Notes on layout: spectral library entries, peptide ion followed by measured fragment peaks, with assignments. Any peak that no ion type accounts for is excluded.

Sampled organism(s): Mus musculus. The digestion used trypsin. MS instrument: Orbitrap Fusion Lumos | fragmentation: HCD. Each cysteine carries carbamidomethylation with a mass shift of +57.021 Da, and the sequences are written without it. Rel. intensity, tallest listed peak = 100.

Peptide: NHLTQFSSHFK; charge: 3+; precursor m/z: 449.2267
BEGIN PEAKS
(120.080;100) = imm F
(129.101;24) = y1-H2O
(147.112;13) = y1
(187.143;85) = int(LT-CO)
(215.137;17) = int(LT)
(225.097;15) = int(SH)
(235.082;27) = b2-NH3
(252.108;67) = b2
(285.133;11) = int(HF)
(294.181;26) = y2
(312.128;25) = int(SSH)
(348.165;11) = b3-NH3
(365.192;42) = b3
(431.237;15) = y3
(432.203;16) = y7-NH3++
(459.197;19) = int(FSSH)
(466.241;35) = b4
(518.269;29) = y4
(576.287;16) = b5-H2O
(594.297;22) = b5
(605.303;77) = y5
(752.370;44) = y6
END PEAKS
Certainty: 0.99

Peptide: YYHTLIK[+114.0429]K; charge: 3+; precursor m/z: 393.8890
BEGIN PEAKS
(110.071;28) = imm H
(129.102;29) = y1-H2O
(130.086;10) = y1-NH3
(136.075;100) = imm Y
(147.112;11) = y1
(239.114;8) = int(HT)
(273.134;8) = int(YH-CO)
(299.139;12) = a2
(301.130;40) = int(YH)
(389.250;28) = y2
(418.262;13) = y6-H2O++
(427.264;9) = y6++
(464.195;12) = b3
(502.334;12) = y3
(615.418;7) = y4
(716.469;15) = y5
END PEAKS
Certainty: 0.99

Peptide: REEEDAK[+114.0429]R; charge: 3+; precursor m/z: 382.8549
BEGIN PEAKS
(175.118;90) = y1
(286.150;45) = b2
(387.198;28) = a3
(415.194;100) = b3
(417.258;34) = y2
(488.294;25) = y3
(516.243;28) = a4
(544.234;58) = b4
(603.323;28) = y4
(659.261;93) = b5
END PEAKS
Certainty: 0.99

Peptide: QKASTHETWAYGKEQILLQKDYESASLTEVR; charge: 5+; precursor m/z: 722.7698
BEGIN PEAKS
(239.151;20) = b2-H2O
(240.133;16) = b2-NH3
(274.188;34) = y2
(382.689;20) = b7-H2O++
(403.232;19) = y3
(504.279;100) = y4
(562.269;12) = b10-NH3++
(617.359;43) = y5
(704.396;92) = y6
(719.373;34) = parent-NH3^5
(719.570;29) = parent-NH3^5 13C
(719.769;30) = parent-NH3^5 13C2
(775.433;39) = y7
(819.923;15) = y14++
(820.423;18) = y14++ 13C
(847.776;14) = y22+++
(862.459;71) = y8
(864.902;18) = b15-NH3++
(865.417;20) = b8-H2O
(876.468;28) = y15++
(921.447;25) = b16-NH3++
(933.007;13) = y16++
(943.492;15) = y24+++
(977.496;18) = b17-H2O++
(977.992;24) = b17-NH3++
(986.499;14) = b17++
(991.502;32) = y9
(1034.531;18) = b18-NH3++
(1154.578;24) = y10
(1269.598;28) = y11
END PEAKS
Certainty: 0.99